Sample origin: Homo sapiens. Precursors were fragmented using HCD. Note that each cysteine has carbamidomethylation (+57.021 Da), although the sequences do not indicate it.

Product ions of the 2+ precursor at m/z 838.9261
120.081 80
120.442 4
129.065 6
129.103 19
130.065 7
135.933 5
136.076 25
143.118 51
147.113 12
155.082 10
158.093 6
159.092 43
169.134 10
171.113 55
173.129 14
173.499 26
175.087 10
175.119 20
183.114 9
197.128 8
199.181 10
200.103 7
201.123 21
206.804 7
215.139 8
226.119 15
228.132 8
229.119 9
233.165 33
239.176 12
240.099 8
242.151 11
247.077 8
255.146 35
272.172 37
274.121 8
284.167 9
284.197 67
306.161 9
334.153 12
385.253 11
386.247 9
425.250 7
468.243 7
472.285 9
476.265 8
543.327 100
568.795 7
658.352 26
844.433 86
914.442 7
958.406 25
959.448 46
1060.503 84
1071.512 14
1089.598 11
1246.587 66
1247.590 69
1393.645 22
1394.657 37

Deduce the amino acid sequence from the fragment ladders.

The 2+ precursor at m/z 838.9261 corresponds to a neutral mass of 1675.838 Da.

y fragments, read from the C-terminus, starting with one water and one proton (19.018):
y1 175.119: +156.101 = R
y2 272.172: +97.053 = P
y3 385.253: +113.081 = L/I
y4 472.285: +87.032 = S
y5 543.327: +71.042 = A
y6 658.352: +115.025 = D
y7 844.433: +186.081 = W
y8 959.448: +115.015 = D
y9 1060.503: +101.055 = T
y10 1246.587: +186.084 = W
y11 1393.645: +147.058 = F
The whole peptide (MH+) lies 283.20 above the last y ion, matching a stretch of undetermined residues

The b ions, taken from the N-terminus, build up from a proton (1.007):
b2 171.113: +170.106 = perhaps A + V, or G + L/I (order unknown)
b3 284.197: +113.084 = L/I

Sequence with mass gaps: (170.106 Da)LFWTDWDASLPR. L stands for leucine or isoleucine, which have the same mass.

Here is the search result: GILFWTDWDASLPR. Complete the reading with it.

170.106 Da is GI, whose residues add up to 170.106.
Total: 1675.836 Da calculated, 1675.838 Da from the precursor.

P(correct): 0.99
Identified fragments: 543.327 y5 | 844.433 y7 | 1060.503 y9 | 120.081 F immonium | 1247.590 y10 isotope | 284.197 b3 | 1246.587 y10 | 171.113 b2 | 143.118 a2 | 959.448 y8 | 159.092 W immonium | 272.172 y2 | 1394.657 y11 isotope | 255.146 y2-NH3 | 658.352 y6 | 1393.645 y11 | 201.123 internal SL | 175.119 y1 | 173.129 internal SL-CO | 334.153 internal FW | 385.253 y3 | 306.161 internal FW-CO | 472.285 y4 | 183.114 internal SL-H2O | 158.093 y1-NH3